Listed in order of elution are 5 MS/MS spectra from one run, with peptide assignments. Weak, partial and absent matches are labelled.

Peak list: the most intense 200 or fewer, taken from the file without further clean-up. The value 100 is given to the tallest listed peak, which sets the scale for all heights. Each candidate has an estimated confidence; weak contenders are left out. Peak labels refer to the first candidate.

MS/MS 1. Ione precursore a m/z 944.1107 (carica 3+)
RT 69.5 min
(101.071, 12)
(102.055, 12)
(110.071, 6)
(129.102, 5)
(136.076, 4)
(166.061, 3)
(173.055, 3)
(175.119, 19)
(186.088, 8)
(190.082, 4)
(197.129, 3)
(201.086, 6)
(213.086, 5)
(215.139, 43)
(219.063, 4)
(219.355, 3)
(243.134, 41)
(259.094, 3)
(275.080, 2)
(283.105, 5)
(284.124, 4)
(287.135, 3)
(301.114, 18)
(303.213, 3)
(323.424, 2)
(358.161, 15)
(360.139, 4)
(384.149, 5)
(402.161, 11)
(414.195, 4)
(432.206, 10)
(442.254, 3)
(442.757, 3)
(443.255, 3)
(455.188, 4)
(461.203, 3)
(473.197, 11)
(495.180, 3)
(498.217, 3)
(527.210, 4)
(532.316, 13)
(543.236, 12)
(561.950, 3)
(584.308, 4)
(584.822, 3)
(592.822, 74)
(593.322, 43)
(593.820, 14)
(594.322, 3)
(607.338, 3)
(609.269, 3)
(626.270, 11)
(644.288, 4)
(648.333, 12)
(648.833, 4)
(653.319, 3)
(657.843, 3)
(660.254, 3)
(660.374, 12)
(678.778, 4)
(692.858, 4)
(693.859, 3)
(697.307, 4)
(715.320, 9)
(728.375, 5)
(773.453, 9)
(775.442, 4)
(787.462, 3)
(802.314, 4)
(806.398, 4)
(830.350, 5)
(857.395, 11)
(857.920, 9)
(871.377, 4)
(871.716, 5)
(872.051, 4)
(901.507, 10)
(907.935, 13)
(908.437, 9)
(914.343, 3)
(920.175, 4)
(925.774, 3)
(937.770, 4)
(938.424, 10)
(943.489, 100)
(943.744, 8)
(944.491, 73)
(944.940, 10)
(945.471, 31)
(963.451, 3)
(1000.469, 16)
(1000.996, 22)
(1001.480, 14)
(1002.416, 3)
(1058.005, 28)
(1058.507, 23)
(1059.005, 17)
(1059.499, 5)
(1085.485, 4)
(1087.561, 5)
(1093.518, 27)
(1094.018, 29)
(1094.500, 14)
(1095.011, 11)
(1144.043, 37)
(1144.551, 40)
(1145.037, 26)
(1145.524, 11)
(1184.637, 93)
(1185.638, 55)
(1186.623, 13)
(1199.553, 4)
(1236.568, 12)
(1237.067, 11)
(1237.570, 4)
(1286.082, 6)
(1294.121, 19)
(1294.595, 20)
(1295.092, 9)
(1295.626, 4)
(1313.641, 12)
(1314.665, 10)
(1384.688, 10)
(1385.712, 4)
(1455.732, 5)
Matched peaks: Imm-Q at 101.071, Imm-E at 102.055, DG internal at 173.055, y1 at 175.119, GQ internal at 186.088, EA internal at 201.086, a2 at 215.139, b2 at 243.134, EPG internal at 284.124, GQT internal at 287.135, DGQ internal at 301.114, y2 at 303.213, b3 at 358.161, TEE internal at 360.139, DGQT internal at 402.161, y7-18^2 at 442.254, y7-18^2 iso1 at 442.757, y7-18^2 iso2 at 443.255, y4 at 532.316, b5 at 543.236, y10-17^2 at 584.308, y10^2 at 592.822, y10^2 iso1 at 593.322, y10^2 iso2 at 593.820, y10^2 iso3 at 594.322, b6-18 at 626.270, b6 at 644.288, y11-18^2 at 648.333, y11-18^2 iso1 at 648.833, PGEQLQ internal at 653.319, y5 at 660.374, y12^2 at 692.858, b7-18 at 697.307, b7 at 715.320, y13^2 at 728.375, y6 at 773.453, b8 at 830.350, y7 at 901.507, y16^2 at 907.935, y16^2 iso1 at 908.437, precursor-18^3 at 937.770, y17-17^2 at 963.451, y18^2 at 1000.469, y19^2 at 1058.005, y19^2 iso1 at 1058.507, y19^2 iso2 at 1059.005, y19^2 iso3 at 1059.499, y9 at 1087.561, y20^2 at 1093.518, y20^2 iso1 at 1094.018, y21^2 at 1144.043, y21^2 iso1 at 1144.551, y10 at 1184.637, y10 iso1 at 1185.638, y22-17^2 at 1199.553, y23^2 at 1236.568, y23^2 iso1 at 1237.067, y23^2 iso2 at 1237.570, y24^2 at 1294.121, y12 at 1384.688, y13 at 1455.732
First choice: LEDGQTADGQTEEAAEPGEQLQTQKR as its M+1 isotope [fairly high, 90%]
Theoretical neutral mass: 2828.3060 Da | Intensity explained: 61% | From protein: tRNA-dihydrouridine(47) synthase [NAD(P)(+)]-like (DUS3L, Q96G46) | Position in protein: 77-102 | Taxon: Homo sapiens

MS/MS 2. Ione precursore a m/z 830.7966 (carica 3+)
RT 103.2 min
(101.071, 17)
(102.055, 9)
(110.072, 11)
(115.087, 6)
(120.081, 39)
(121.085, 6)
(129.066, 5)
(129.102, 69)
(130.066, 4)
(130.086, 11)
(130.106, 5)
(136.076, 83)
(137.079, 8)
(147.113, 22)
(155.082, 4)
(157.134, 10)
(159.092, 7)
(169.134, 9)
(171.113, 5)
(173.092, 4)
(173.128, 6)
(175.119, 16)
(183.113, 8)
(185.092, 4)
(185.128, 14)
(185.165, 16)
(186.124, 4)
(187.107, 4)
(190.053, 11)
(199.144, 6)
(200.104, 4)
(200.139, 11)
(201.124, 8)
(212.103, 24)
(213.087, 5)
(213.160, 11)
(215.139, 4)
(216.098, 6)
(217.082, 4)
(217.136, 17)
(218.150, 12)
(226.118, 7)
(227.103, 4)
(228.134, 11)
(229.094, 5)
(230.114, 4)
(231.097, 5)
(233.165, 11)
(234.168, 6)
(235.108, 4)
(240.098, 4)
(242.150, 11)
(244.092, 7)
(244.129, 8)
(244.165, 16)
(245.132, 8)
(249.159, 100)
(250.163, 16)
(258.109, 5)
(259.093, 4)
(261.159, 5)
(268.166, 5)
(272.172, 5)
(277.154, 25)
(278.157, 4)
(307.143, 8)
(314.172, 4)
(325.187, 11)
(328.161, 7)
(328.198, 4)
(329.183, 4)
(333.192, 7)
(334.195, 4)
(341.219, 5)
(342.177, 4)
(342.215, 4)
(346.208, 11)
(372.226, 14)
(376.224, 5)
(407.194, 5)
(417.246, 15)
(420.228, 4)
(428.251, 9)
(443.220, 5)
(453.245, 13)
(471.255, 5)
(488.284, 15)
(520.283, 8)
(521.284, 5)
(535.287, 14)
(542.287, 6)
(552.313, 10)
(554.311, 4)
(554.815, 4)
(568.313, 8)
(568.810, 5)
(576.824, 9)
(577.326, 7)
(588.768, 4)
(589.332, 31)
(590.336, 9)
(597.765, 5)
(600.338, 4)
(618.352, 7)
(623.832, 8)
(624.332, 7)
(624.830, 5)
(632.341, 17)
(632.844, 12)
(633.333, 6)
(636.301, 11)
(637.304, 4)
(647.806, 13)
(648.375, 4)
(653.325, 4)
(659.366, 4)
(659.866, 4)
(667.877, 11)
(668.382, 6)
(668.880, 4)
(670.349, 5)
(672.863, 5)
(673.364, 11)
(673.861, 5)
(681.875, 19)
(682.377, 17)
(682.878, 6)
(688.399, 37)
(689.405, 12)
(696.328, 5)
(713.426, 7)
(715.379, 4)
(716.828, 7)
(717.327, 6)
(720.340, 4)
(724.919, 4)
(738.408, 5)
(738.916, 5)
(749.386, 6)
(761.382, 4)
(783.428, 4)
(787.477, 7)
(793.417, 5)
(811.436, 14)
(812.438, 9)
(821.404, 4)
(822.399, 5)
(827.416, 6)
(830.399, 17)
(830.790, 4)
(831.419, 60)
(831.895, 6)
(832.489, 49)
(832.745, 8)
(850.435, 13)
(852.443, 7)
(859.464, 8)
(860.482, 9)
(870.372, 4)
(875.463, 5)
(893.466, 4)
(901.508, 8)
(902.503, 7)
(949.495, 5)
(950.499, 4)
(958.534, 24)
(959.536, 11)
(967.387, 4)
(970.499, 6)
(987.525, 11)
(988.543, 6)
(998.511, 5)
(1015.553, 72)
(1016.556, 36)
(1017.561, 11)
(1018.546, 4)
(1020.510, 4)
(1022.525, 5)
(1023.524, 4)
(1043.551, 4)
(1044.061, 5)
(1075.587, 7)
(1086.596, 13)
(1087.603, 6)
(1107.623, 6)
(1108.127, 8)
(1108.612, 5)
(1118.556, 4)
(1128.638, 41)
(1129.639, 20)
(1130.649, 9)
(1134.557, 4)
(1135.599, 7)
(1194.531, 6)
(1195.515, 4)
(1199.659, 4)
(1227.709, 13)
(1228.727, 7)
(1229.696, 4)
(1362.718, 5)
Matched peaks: Imm-Q at 101.071, y1-18 at 129.102, y1-17 at 130.086, y1-18 iso1 at 130.106, Imm-Y at 136.076, Imm-Y iso1 at 137.079, y1 at 147.113, TA-18 internal at 155.082, IG internal at 171.113, TA internal at 173.092, VI-28 internal at 185.165, VV internal at 199.144, AQ internal at 200.104, y2-18 at 200.139, y2-17 at 201.124, PN internal at 212.103, VI internal at 213.160, y2 at 218.150, NL internal at 228.134, GGN internal at 229.094, LQ internal at 242.150, KD internal at 244.129, a2 at 249.159, a2 iso1 at 250.163, b2 at 277.154, b2 iso1 at 278.157, PNL internal at 325.187, GGNV internal at 328.161, y3-18 at 328.198, y3-17 at 329.183, LQV internal at 341.219, IGGN internal at 342.177, y3 at 346.208, KDK internal at 372.226, DKY internal at 407.194, y4 at 417.246, PNLQ internal at 453.245, y5-17 at 471.255, y5 at 488.284, b4 at 520.283, b4 iso1 at 521.284, KDKY internal at 535.287, PNLQV internal at 552.313, b9^2 at 568.313, b9^2 iso1 at 568.810, y6 at 589.332, y6 iso1 at 590.336, b10-17^2 at 623.832, b10-17^2 iso1 at 624.332, b10-17^2 iso2 at 624.830, b10^2 at 632.341, b10^2 iso1 at 632.844, b5 at 648.375, b11-18^2 at 672.863, b11-17^2 at 673.364, b11-17^2 iso1 at 673.861, b11^2 at 681.875, b11^2 iso1 at 682.377, b11^2 iso2 at 682.878, y7 at 688.399, y7 iso1 at 689.405, y16-17^2 at 783.428, y8 at 787.477, b6-18 at 793.417, b6 at 811.436, b6 iso1 at 812.438, precursor^3 at 830.790, y9 at 901.508, y10 at 958.534, y10 iso1 at 959.536, y11 at 1015.553, y11 iso1 at 1016.556, y11 iso2 at 1017.561, b8 at 1022.525, b8 iso1 at 1023.524, y21^2 at 1107.623, y21^2 iso1 at 1108.127, y12 at 1128.638, y12 iso1 at 1129.639, y12 iso2 at 1130.649, y13 at 1227.709
First choice: YIKDKYPNLQVIGGNVVTAAQAK [high, 99%]
Theoretical neutral mass: 2489.3642 Da | Intensity explained: 57% | From protein: Inosine-5'-monophosphate dehydrogenase 2 (IMPDH2, P12268) | Position in protein: 289-311 | Taxon: Homo sapiens

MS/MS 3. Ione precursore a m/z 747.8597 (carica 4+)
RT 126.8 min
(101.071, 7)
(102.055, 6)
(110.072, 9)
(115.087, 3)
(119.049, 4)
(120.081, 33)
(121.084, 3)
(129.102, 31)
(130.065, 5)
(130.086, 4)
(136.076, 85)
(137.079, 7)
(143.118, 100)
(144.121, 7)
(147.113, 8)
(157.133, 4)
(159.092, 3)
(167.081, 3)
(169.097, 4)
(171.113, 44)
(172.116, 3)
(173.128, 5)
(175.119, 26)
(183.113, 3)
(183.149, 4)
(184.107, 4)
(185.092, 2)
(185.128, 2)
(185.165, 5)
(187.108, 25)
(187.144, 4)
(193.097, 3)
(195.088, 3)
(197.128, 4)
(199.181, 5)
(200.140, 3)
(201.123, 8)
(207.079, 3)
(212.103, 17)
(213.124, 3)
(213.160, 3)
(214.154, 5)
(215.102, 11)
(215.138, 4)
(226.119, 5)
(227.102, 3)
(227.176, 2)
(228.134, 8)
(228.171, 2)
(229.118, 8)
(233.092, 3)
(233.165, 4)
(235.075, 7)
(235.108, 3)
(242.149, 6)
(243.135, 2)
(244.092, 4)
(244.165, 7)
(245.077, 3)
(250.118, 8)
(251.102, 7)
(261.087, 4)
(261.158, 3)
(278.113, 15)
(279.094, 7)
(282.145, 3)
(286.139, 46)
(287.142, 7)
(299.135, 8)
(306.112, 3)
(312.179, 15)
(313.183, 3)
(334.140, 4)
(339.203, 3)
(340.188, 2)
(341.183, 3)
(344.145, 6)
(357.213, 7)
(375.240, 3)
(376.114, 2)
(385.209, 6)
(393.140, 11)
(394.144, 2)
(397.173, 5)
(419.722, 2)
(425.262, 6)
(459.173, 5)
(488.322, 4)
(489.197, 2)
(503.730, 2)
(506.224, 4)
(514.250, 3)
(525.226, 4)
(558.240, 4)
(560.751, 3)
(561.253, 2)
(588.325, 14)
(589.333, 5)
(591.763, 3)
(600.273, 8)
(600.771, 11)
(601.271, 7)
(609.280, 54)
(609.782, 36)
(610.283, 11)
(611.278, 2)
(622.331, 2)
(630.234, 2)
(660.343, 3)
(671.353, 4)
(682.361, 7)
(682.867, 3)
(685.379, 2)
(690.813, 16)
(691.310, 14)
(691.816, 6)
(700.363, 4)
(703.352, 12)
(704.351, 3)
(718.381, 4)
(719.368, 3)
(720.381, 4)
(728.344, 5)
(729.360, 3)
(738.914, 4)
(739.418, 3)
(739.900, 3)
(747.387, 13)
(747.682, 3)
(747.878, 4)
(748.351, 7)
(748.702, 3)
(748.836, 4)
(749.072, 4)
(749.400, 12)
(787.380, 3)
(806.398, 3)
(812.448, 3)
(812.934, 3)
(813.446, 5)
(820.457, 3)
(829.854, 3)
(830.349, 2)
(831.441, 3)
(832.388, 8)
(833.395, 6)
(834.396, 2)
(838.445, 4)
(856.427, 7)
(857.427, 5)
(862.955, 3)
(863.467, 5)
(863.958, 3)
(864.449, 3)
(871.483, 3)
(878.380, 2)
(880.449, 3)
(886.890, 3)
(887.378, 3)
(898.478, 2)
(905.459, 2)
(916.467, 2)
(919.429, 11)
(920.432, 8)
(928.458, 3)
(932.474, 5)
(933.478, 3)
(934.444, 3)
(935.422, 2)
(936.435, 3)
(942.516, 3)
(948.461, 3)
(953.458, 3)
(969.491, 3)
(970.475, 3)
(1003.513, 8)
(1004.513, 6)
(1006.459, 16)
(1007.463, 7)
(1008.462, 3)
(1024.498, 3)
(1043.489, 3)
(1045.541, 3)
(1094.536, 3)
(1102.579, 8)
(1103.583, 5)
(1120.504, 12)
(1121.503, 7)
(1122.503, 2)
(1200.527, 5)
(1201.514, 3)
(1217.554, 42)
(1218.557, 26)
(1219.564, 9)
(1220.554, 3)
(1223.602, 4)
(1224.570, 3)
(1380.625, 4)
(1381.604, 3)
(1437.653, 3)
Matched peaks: Imm-E at 102.055, Imm-H at 110.072, Imm-F at 120.081, Imm-F iso1 at 121.084, Imm-Y at 136.076, Imm-Y iso1 at 137.079, a2 at 143.118, a2 iso1 at 144.121, b2 at 171.113, b2 iso1 at 172.116, y1 at 175.119, PN-28 internal at 184.107, VI-28 internal at 185.165, DV-28 internal at 187.108, IN-28 internal at 200.140, LD-28 internal at 201.123, PN internal at 212.103, VI internal at 213.160, DV internal at 215.102, IN internal at 228.134, VK internal at 228.171, LD internal at 229.118, ED internal at 245.077, NY-28 internal at 250.118, NY internal at 278.113, b3 at 286.139, b3 iso1 at 287.142, PNS internal at 299.135, y2 at 312.179, y2 iso1 at 313.183, DVE internal at 344.145, a4 at 357.213, VKF internal at 375.240, b4 at 385.209, NYD internal at 393.140, NYD internal iso1 at 394.144, b8-18^2 at 419.722, y3 at 425.262, DVED internal at 459.173, KFVI internal at 488.322, y8^2 at 503.730, INYD internal at 506.224, b5 at 514.250, y9^2 at 560.751, y9^2 iso1 at 561.253, y4 at 588.325, y4 iso1 at 589.333, y10-18^2 at 600.273, y10-17^2 at 600.771, y10-17^2 iso1 at 601.271, y10^2 at 609.280, y10^2 iso1 at 609.782, y10^2 iso2 at 610.283, PNSSED internal at 630.234, y11^2 at 690.813, y11^2 iso1 at 691.310, y11^2 iso2 at 691.816, y5 at 703.352, y5 iso1 at 704.351, b7 at 728.344, y13^2 at 829.854, y13^2 iso1 at 830.349, y6 at 832.388, y6 iso1 at 833.395, y6 iso2 at 834.396, y7 at 919.429, y7 iso1 at 920.432, b9 at 1003.513, b9 iso1 at 1004.513, y8 at 1006.459, y8 iso1 at 1007.463, y8 iso2 at 1008.462, b10 at 1102.579, b10 iso1 at 1103.583, y9 at 1120.504, y9 iso1 at 1121.503, y9 iso2 at 1122.503, y10 at 1217.554, y10 iso1 at 1218.557, y10 iso2 at 1219.564, y11 at 1380.625
First choice: GLDVEDVKFVINYDYPNSSEDYIHR as its M+1 isotope [fairly high, 90%]
Theoretical neutral mass: 2986.3985 Da | Intensity explained: 68% | From protein: Probable ATP-dependent RNA helicase DDX5 (DDX5, P17844) | Position in protein: 404-428 | Taxon: Homo sapiens

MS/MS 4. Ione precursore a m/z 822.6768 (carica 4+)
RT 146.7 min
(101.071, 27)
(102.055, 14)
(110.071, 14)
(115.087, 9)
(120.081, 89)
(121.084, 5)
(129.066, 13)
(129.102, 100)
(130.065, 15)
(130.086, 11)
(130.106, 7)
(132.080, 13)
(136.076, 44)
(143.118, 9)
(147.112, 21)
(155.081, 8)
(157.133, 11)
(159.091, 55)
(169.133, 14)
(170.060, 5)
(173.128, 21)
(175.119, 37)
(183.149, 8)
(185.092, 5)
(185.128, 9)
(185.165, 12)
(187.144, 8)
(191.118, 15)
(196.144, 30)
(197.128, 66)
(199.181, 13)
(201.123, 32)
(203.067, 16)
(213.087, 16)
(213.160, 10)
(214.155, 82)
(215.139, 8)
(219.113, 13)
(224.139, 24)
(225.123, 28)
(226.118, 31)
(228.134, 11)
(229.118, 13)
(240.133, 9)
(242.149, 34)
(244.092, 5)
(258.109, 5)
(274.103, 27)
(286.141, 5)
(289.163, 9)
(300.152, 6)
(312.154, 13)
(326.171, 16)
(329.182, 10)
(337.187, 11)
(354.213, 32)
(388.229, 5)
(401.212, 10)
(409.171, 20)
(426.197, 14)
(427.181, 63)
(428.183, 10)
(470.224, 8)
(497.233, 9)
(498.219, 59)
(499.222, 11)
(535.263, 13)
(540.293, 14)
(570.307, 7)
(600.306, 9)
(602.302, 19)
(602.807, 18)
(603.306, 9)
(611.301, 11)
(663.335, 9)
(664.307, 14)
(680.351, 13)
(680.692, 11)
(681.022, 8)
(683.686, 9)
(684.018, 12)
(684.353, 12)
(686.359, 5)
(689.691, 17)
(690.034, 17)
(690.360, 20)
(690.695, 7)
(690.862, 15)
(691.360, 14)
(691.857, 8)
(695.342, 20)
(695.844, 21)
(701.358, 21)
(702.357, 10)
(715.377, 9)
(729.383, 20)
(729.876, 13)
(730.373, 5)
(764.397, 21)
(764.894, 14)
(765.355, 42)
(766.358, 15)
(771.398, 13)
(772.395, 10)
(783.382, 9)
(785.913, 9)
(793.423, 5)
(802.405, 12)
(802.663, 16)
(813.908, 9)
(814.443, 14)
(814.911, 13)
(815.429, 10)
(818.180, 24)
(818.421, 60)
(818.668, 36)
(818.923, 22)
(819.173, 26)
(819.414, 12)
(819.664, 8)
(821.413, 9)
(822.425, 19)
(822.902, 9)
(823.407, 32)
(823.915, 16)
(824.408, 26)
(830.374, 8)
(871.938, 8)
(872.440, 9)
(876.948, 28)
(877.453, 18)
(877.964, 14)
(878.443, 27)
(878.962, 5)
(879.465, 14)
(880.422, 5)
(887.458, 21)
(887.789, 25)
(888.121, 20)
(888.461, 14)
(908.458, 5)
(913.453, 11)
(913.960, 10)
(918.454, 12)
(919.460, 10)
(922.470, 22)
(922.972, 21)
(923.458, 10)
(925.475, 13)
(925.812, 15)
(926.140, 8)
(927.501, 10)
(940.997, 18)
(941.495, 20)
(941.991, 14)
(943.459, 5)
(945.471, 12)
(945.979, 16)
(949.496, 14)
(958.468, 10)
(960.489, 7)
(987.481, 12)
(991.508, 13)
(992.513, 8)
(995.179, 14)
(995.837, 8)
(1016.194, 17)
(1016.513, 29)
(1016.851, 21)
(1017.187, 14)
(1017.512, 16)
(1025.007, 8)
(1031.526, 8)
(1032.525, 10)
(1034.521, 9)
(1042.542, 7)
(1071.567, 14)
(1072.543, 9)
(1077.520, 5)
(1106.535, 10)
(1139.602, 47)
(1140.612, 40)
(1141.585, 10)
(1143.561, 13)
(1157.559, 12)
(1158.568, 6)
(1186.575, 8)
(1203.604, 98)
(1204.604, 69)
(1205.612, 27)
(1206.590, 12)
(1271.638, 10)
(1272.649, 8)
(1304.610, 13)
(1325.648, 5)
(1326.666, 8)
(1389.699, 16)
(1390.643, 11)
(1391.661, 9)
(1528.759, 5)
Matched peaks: a1 at 101.071, Imm-E at 102.055, Imm-F at 120.081, Imm-F iso1 at 121.084, AI-28 internal at 157.133, Imm-W at 159.091, LS-28 internal at 173.128, y1 at 175.119, PD-28 internal at 185.092, AI internal at 185.128, LT-28 internal at 187.144, LT-18 internal at 197.128, LS internal at 201.123, SD internal at 203.067, PD internal at 213.087, a2 at 214.155, LT internal at 215.139, b2-18 at 224.139, b2-17 at 225.123, PQ internal at 226.118, DL internal at 229.118, b2 at 242.149, SDA internal at 274.103, y2 at 289.163, DAI internal at 300.152, b3-17 at 312.154, PDL internal at 326.171, b3 at 329.182, PQK internal at 354.213, y3 at 388.229, b4-18 at 426.197, b4-17 at 427.181, b4-17 iso1 at 428.183, b5-18 at 497.233, b5-17 at 498.219, b5-17 iso1 at 499.222, y4 at 535.263, PQKW internal at 540.293, y10-64^2 at 570.307, y5-64 at 600.306, y10^2 at 602.302, y10^2 iso1 at 602.807, y10^2 iso2 at 603.306, b6-17 at 611.301, y5 at 664.307, y11^2 at 695.342, y11^2 iso1 at 695.844, y6-64 at 701.358, y6-64 iso1 at 702.357, b14-18^2 at 764.397, b14-18^2 iso1 at 764.894, y6 at 765.355, y6 iso1 at 766.358, y7-64 at 814.443, y13-17^2 at 814.911, precursor-18^4 at 818.180, precursor-17^4 at 818.421, precursor-17^4 iso1 at 818.668, precursor-17^4 iso2 at 818.923, precursor-17^4 iso3 at 819.173, y14^2 at 871.938, y14^2 iso1 at 872.440, b16-18^2 at 876.948, b16-18^2 iso1 at 877.453, y7 at 878.443, y22^3 at 887.458, y22^3 iso1 at 887.789, y22^3 iso2 at 888.121, y22^3 iso3 at 888.461, b17-18^2 at 940.997, b17-18^2 iso1 at 941.495, b17-18^2 iso2 at 941.991, y15^2 at 945.471, y15^2 iso1 at 945.979, y8 at 991.508, y8 iso1 at 992.513, y26^3 at 1016.194, b18-17^2 at 1034.521, y9 at 1106.535, y10-64 at 1139.602, y10-64 iso1 at 1140.612, y10-17 at 1186.575, y10 at 1203.604, y10 iso1 at 1204.604, y10 iso2 at 1205.612, y11 at 1389.699, b14-17 at 1528.759
First choice: QLSDAISIIGREDFPQKWPDLLTEM[+15.9949]VNR [fairly high, 90%]
Theoretical neutral mass: 3286.6656 Da | Intensity explained: 58% | From protein: Exportin-2 (CSE1L, P55060) | Position in protein: 110-137 | Taxon: Homo sapiens

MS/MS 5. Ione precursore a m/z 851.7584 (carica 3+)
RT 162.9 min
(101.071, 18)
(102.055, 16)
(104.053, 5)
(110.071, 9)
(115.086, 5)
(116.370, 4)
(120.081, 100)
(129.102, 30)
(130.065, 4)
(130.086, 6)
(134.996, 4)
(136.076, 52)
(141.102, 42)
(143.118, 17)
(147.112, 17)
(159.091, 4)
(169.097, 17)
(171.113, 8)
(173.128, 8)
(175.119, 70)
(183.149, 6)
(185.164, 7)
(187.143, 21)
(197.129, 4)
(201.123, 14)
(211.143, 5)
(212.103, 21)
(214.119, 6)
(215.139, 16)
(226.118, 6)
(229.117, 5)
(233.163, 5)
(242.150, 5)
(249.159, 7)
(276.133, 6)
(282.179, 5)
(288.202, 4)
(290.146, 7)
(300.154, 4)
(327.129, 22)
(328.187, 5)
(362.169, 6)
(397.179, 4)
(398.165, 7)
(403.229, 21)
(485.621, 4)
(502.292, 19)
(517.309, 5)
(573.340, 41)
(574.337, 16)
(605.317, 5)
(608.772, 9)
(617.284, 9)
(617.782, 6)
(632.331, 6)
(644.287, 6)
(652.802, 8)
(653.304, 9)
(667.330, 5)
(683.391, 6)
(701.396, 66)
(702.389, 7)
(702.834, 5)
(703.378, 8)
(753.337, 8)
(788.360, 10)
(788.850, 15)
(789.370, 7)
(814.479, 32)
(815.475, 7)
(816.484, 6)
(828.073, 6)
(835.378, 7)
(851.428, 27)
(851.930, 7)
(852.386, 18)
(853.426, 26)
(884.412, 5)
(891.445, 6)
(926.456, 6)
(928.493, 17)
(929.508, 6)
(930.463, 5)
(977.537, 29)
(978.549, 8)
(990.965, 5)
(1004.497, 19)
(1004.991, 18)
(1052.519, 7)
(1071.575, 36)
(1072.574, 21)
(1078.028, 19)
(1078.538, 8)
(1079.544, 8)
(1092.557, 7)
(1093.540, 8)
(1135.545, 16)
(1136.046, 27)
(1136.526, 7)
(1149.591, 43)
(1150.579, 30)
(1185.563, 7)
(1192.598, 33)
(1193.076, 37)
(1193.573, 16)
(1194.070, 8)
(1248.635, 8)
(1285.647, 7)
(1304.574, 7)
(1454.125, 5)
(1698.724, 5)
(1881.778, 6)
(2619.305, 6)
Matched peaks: Imm-Q at 101.071, Imm-F at 120.081, Imm-Y at 136.076, a2 at 141.102, AV-28 internal at 143.118, b2 at 169.097, AV internal at 171.113, y1 at 175.119, LD-28 internal at 201.123, PN internal at 212.103, LD internal at 229.117, IQ internal at 242.150, y2 at 290.146, PND internal at 327.129, VLD internal at 328.187, FN[+0.9840]V internal at 362.169, b4 at 398.165, y3 at 403.229, y4 at 502.292, y5 at 573.340, b11-18^2 at 644.287, b11^2 at 653.304, y6-18 at 683.391, y6 at 701.396, b12^2 at 702.834, b14^2 at 788.850, y7 at 814.479, y7 iso1 at 815.475, y7 iso2 at 816.484, y21^3 at 828.073, y15^2 at 891.445, y8 at 977.537, y8 iso1 at 978.549, b17^2 at 990.965, y9 at 1092.557, y19^2 at 1136.046, y10 at 1149.591, y20^2 at 1193.076, y20^2 iso1 at 1193.573, y20^2 iso2 at 1194.070, y11 at 1248.635
First choice: APNDFNLRDFN[+0.9840]VGDYIQAVLDR [medium, 65%]; else APNDFNLRDFNVGDYIQAVLDR as its M+1 isotope [very low, 20%]
From protein: Glycogen phosphorylase, liver form (PYGL, P06737) | Position in protein: 249-270 | Taxon: Homo sapiens

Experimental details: Sample from Homo sapiens. Experimental condition: strain: primary erythroid progenitor (CFU-E) cells; material: whole cell lysate; clinical group: healthy donor; treatment: unstimulated, growth factor deprived; method: label-free LC-MS/MS, Q Exactive. Protease: trypsin. The method of fragmentation was HCD.